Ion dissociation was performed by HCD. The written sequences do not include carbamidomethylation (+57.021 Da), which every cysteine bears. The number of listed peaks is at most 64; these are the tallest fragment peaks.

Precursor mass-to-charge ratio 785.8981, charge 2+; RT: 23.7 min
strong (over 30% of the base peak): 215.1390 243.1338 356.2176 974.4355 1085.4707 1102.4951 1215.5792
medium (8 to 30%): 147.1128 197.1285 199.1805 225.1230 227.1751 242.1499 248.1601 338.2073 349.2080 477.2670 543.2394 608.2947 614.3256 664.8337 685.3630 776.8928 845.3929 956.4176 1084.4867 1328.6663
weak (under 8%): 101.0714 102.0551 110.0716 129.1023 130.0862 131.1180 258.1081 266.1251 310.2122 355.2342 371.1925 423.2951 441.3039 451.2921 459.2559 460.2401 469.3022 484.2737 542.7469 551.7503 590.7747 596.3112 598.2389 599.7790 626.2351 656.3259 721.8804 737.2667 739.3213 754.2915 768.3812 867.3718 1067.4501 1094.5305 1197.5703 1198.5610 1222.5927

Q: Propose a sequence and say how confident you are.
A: ELLLQECAHQTTK
Confidence in the match: very strong, 99%

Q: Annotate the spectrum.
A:
b2	243.1338
a2	215.1390
b3	356.2176
y9	1102.4951
y8	974.4355
y10	1215.5792
y9-NH3	1085.4707
y7	845.3929
y10^2	608.2947
y11^2	664.8337
b3-H2O	338.2073
y5	614.3256
parent-H2O^2	776.8928
y9-NH3^2	543.2394
y4	477.2670
y3	349.2080
b2-H2O	225.1230
y6	685.3630
y1	147.1128
int(LL-CO)	199.1805
y11	1328.6663
y8-H2O	956.4176
y9-H2O	1084.4867
y2	248.1601
int(LL)	227.1751
int(LQ)	242.1499
y9-H2O^2	542.7469
b4	469.3022
y9^2	551.7503
y4-NH3	460.2401
y1-H2O	129.1023
b4-H2O	451.2921
y4-H2O	459.2559
y1-NH3	130.0862
int(LQE)	371.1925
y11-NH3^2	656.3259
immonium Q	101.0714
immonium H	110.0716
int(QE)	258.1081
b10	1222.5927
int(LLQ)	355.2342
b9	1094.5305
y10-NH3	1198.5610
a4	441.3039
int(HQ)	266.1251
y5-H2O	596.3112
a1	102.0551
int(LLQE)	484.2737
y10-NH3^2	599.7790
y10-H2O	1197.5703

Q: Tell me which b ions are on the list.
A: b2, b3, b4, b9 and b10.

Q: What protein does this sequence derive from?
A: SEC14-like protein 2 (SEC14L2, O76054), residues 129 to 141.